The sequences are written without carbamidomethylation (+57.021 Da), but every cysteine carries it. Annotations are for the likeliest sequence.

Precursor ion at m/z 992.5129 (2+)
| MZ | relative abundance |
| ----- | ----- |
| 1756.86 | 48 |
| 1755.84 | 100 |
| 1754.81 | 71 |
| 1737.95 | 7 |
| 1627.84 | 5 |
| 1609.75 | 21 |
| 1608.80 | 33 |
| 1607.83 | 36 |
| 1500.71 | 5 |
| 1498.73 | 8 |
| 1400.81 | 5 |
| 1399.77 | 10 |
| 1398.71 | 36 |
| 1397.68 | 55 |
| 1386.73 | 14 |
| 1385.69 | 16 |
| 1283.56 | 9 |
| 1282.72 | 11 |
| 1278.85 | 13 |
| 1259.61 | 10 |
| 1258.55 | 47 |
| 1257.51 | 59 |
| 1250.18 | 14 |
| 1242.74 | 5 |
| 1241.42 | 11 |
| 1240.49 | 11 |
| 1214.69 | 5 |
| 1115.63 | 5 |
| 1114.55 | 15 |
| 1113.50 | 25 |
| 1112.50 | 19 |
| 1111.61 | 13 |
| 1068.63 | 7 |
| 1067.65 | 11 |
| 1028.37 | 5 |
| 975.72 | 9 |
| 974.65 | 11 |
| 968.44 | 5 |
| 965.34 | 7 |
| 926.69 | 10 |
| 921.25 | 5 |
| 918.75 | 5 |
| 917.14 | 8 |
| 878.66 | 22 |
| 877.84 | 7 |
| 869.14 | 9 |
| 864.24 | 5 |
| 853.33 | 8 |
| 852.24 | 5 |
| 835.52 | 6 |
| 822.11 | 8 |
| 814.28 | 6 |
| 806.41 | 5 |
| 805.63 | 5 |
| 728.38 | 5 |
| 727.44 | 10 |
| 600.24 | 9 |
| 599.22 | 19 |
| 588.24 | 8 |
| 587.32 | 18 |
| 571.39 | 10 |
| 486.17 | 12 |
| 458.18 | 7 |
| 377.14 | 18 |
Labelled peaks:
y3: 377.14
a4: 458.18
b4: 486.17
a5: 571.39
y5: 587.32
y5 13C: 588.24
b5: 599.22
b5 13C: 600.24
b6: 727.44
b6 13C: 728.38
b16(2+): 877.84
b17(2+): 926.69
b9: 968.44
b10: 1067.65
b10 13C: 1068.63
y12-NH3: 1240.49
y12-NH3 13C: 1241.42
y12: 1257.51
y12 13C: 1258.55
b12: 1282.72
b12 13C: 1283.56
y13: 1385.69
y13 13C: 1386.73
b13: 1397.68
b13 13C: 1398.71
y14: 1498.73
b15: 1607.83
b15 13C: 1608.80
b16-NH3: 1737.95
b16: 1754.81
Shortlist:
#1 WADIIKPGSVNTDPIFPN, probability 0.99
Modifications: none
Chemical formula: C92H138N22O27
Theoretical neutral mass: 1983.0102 Da
Matched intensity: 56%
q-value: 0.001
Precursor neutral mass: 1983.011 Da
Termini: one end was not made by the enzyme
Order not fixed by the main ion series: W1-I4, P7-S9, N11-T12, P14-I15

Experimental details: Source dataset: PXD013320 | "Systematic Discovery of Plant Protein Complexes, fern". Taxon: Ceratopteris richardii. Experimental condition: run type: fraction series; material: frond extract; extract: native extract, size exclusion chromatography. The proteins were cleaved with trypsin. Which instrument? Orbitrap Fusion. Fragment tolerance: 0.5 m/z.